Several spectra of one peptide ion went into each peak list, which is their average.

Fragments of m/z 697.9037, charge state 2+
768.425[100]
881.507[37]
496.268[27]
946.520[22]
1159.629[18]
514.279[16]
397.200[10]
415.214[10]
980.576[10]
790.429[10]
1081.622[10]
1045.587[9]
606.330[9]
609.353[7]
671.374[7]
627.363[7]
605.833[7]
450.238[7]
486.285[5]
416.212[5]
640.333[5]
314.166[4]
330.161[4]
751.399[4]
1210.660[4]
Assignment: ALETVLPPRPSSK (0.99)
PTMs: none
Chemical formula: C62H107N17O19
Calculated mass: 1393.7929 Da
Intensity explained: 80%
Cleavages seen: 6 of 12
Fragment ions: 314.166: b3 | 330.161: int. ETV | 397.200: b4-H2O | 415.214: b4 | 416.212: b4 iso1 | 486.285: a5 | 496.268: b5-H2O | 514.279: b5 | 605.833: y11++ | 606.330: y11++ iso1 | 609.353: b6-H2O | 627.363: b6 | 671.374: y6 | 751.399: y7-NH3 | 768.425: y7 | 881.507: y8 | 980.576: y9 | 1081.622: y10 | 1210.660: y11

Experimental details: Sample: Zea mays. The fragments were produced by CID.